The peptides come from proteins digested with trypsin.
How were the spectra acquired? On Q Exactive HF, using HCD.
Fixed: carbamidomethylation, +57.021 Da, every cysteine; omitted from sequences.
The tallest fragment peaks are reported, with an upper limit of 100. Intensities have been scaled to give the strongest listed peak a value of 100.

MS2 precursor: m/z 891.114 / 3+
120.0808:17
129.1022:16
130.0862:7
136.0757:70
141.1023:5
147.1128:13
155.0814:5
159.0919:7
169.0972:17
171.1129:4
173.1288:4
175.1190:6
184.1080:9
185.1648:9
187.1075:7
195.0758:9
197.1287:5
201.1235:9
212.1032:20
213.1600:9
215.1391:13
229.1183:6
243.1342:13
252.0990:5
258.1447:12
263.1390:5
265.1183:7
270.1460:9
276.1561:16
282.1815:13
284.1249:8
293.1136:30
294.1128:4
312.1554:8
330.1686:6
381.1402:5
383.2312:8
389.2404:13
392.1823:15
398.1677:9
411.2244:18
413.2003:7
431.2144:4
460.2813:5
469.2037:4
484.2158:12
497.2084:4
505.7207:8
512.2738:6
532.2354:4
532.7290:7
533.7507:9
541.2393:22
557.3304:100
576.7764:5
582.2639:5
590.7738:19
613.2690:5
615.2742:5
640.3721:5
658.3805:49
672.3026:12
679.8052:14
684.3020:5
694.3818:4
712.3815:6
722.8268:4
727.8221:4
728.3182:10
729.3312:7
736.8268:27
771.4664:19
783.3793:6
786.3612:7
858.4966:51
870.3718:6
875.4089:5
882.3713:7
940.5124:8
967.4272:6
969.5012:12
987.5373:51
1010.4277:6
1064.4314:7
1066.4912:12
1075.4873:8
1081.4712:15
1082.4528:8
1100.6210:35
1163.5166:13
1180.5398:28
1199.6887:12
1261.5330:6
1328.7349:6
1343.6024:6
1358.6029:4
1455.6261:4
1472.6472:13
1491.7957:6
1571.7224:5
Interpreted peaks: y1 (147.1128), y2 (276.1561), y3 (389.2404), y4 (460.2813), y5 (557.3304), y6 (658.3805), y7 (771.4664), y8 (858.4966), y9 (987.5373), y10 (1100.6210), y11 (1199.6887), y12 (1328.7349), y13 (1491.7957), b2 (212.1032), b4 (398.1677), b5 (469.2037), b8 (882.3713), b9 (1010.4277), b9(2+) (505.7207), b10 (1081.4712), b10(2+) (541.2393), b11 (1180.5398), b11(2+) (590.7738), b12 (1343.6024), b12(2+) (672.3026), b13 (1472.6472), b13(2+) (736.8268), b14 (1571.7224), b14(2+) (786.3612), y1-H2O (129.1022), y1-NH3 (130.0862), y2-H2O (258.1447), y6-H2O (640.3721), b2-NH3 (195.0758), b3-NH3 (252.0990), b4-NH3 (381.1402), b9-NH3(2+) (497.2084), b10-H2O(2+) (532.2354), b10-NH3(2+) (532.7290), b11-NH3 (1163.5166), b11-NH3(2+) (582.2639), b13-NH3 (1455.6261), b13-H2O(2+) (727.8221), b13-NH3(2+) (728.3182), a2 (184.1080), internal-PA-CO (141.1023), internal-PG (155.0814), internal-PA (169.0972), internal-AV (171.1129), internal-SI-CO (173.1288), internal-VL-CO (185.1648), internal-IT-H2O (197.1287), internal-SI (201.1235), internal-VL (213.1600), internal-IT (215.1391), internal-EV (229.1183), internal-LE (243.1342), internal-VY (263.1390), internal-YE-CO (265.1183), internal-TPA (270.1460), internal-PAI (282.1815), internal-PGE (284.1249), internal-YE (293.1136), internal-LES-H2O (312.1554), internal-LES (330.1686), internal-ITPA (383.2312), internal-VYE (392.1823), internal-PAIE (411.2244), internal-ESIT (431.2144), imm F (120.0808), imm Y (136.0757)
Candidate: NPGEAEFHQAVYEVLESITPAIEK
Match confidence: confident
Mods: none
Chemical formula: C120H183N29O40
Calculated mass: 2670.3177 Da
Order taken from the database: N1-P2, G3-E4, E6-H8